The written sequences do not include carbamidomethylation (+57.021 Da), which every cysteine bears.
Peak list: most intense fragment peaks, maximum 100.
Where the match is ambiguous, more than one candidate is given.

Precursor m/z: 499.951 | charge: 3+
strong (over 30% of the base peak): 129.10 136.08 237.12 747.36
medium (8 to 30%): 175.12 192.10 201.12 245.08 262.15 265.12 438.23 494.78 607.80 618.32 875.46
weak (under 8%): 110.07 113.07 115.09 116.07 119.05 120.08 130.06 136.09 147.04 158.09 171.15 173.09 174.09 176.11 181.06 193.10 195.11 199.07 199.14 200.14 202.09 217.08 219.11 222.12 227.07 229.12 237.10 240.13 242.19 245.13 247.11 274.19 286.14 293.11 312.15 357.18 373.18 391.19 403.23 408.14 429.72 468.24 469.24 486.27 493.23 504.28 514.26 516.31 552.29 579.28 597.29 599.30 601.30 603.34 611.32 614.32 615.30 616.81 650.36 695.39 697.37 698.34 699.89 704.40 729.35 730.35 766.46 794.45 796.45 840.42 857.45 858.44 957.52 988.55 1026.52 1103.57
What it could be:
#1 VVGREPGVTSIEVR, highly likely
Molecular formula: C64H112N20O21 | Explained intensity: 13% | Bond coverage: 10 of 13 | Taxon: Homo sapiens | Neutral mass: 1496.831 Da | Residues whose order the peaks leave open: G3-E5, P6-G7
Peak identities: 262.15 is b5-H2O++ | 175.12 is y1 | 650.36 is y12++ | 274.19 is y2 | 171.15 is a2 | 695.39 is b7 | 704.40 is y6 | 603.34 is y5 | 158.09 is y1-NH3 | 699.89 is y13++ | 766.46 is a8 | 403.23 is y3 | 516.31 is y4 | 957.52 is y9 | 794.45 is b8 | 199.14 is b2

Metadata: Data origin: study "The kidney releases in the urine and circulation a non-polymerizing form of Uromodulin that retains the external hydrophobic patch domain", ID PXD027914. The sample was sourced from Homo sapiens. Conditions of this sample: material: urine; method: Orbitrap Exploris 480, FAIMS 3 compensation voltages, 180 min gradient. Cleaved with trypsin. Fragmented using HCD.